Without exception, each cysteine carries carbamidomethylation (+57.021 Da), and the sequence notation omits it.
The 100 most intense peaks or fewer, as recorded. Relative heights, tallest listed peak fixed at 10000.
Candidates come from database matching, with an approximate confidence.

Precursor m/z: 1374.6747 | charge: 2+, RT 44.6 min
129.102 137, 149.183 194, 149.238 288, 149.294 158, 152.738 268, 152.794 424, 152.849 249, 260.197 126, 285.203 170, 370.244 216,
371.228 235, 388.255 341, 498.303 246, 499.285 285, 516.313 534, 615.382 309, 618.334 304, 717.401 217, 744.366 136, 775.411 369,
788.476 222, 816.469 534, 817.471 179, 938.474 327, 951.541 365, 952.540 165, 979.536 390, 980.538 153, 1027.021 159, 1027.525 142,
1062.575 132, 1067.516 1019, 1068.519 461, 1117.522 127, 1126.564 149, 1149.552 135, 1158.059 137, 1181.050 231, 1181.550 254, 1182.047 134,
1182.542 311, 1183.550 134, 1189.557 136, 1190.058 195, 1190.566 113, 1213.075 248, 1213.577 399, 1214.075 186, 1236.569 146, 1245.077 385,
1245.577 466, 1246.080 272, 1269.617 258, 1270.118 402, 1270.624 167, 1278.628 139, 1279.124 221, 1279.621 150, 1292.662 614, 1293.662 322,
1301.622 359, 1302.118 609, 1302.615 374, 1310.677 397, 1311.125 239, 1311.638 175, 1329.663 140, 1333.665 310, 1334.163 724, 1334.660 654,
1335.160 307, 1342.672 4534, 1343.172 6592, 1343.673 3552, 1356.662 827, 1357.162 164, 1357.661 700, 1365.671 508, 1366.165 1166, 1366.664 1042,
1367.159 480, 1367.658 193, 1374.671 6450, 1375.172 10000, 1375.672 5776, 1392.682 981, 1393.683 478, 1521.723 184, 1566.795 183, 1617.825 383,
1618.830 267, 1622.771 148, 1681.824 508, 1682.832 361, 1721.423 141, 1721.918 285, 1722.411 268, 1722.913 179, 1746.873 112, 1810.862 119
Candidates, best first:
* KRGFEVVYM(ox)TEPIDEYCVQQLK: very strong
Elemental formula: C122H190N30O38S2
Precursor error: +1.8 ppm
Matched intensity: 86%
Bond coverage: 17 of 21
Source protein: Heat shock protein HSP 90-beta (HSP90AB1, P08238)
Location: 505-526
Neutral mass: 2747.335 Da
Residues the ladder does not order: K1-R2, G3-E5, P12-I13
Fragment annotation: 129.102 y_1-18, 260.197 y_2, 285.203 b_2, 370.244 y_3-18, 371.228 y_3-17, 388.255 y_3, 498.303 y_4-18, 499.285 y_4-17, 516.313 y_4, 615.382 y_5, 618.334 b_5, 717.401 b_6, 775.411 y_6, 788.476 a_7, 816.469 b_7, 817.471 b_7 iso1, 938.474 y_7, 951.541 a_8, 952.540 a_8 iso1, 979.536 b_8, 980.538 b_8 iso1, 1062.575 b_9-64, 1067.516 y_8, 1068.519 y_8 iso1, 1126.564 b_9, 1181.050 b_19^2+, 1181.550 b_19^2+ iso1, 1182.047 b_19^2+ iso2, 1182.542 y_9, 1183.550 y_9 iso1, 1236.569 b_20-17^2+, 1245.077 b_20^2+, 1245.577 b_20^2+ iso1, 1246.080 b_20^2+ iso2, 1292.662 b_11-64, 1293.662 b_11-64 iso1, 1301.622 b_21^2+, 1302.118 b_21^2+ iso1, 1302.615 b_21^2+ iso2, 1342.672 parent-64^2+, 1343.172 parent-64^2+ iso1, 1343.673 parent-64^2+ iso2, 1356.662 b_11, 1357.661 b_11 iso1, 1365.671 parent-18^2+, 1366.165 parent-17^2+, 1366.664 parent-17^2+ iso1, 1367.159 parent-17^2+ iso2, 1367.658 parent-17^2+ iso3, 1374.671 parent^2+, 1375.172 parent^2+ iso1, 1375.672 parent^2+ iso2, 1392.682 y_11, 1393.683 y_11 iso1, 1521.723 y_12, 1566.795 b_13, 1617.825 b_14-64, 1618.830 b_14-64 iso1, 1622.771 y_13, 1681.824 b_14, 1682.832 b_14 iso1, 1746.873 b_15-64, 1810.862 b_15

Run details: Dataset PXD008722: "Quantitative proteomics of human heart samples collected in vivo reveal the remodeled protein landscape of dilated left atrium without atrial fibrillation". The analysed material came from Homo sapiens. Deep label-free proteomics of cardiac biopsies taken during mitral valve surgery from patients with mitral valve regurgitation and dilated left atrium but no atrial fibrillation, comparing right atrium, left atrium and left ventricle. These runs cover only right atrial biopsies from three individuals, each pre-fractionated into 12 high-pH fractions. Experimental condition: material: right atrium biopsy; clinical group: mitral valve regurgitation; fraction: 8. The proteins were cleaved with trypsin. The measurements used Q Exactive as the mass spectrometer and HCD for fragmentation.